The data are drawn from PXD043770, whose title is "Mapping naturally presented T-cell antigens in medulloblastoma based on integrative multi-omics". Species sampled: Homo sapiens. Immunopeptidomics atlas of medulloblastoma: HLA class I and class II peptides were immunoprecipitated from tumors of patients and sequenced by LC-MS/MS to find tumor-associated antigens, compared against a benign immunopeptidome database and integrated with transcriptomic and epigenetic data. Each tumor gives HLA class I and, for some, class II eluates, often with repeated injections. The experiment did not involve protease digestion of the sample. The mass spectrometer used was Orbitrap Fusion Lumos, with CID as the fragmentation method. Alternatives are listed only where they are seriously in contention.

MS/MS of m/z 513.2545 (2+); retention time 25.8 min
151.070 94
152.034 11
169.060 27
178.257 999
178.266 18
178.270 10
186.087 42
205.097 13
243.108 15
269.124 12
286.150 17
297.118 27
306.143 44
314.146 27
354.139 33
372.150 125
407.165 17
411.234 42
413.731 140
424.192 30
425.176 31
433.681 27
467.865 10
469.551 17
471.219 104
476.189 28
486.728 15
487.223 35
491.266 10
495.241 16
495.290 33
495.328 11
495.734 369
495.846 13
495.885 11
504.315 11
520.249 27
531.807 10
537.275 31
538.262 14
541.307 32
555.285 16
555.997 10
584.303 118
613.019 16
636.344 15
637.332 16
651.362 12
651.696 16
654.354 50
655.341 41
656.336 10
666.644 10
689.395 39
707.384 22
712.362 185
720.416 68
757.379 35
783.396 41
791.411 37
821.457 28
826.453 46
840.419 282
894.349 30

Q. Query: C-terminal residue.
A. The residue is glutamate (E).

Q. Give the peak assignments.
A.
  840.419 y9
  712.362 y7
  372.150 y3
  584.303 y5
  471.219 y4
  654.354 b8
  186.087 b2
  655.341 y6
  783.396 y8
  791.411 b9
  354.139 b5-NH3
  537.275 b7-H2O
  425.176 b6-NH3
  424.192 b6-H2O
  169.060 b2-NH3
  297.118 b4-NH3
  314.146 b4
  286.150 a4
  637.332 b8-NH3
  555.285 b7
  243.108 b3
  636.344 b8-H2O
  538.262 b7-NH3

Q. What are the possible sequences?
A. GQGAGALVHSE
Estimated probability: 99%
Probable co-eluting peptide: AQHGKVVTW (2+), giving y1 205.097, y2 306.143, y6 689.395, b7 720.416, b8 821.457, y7 826.453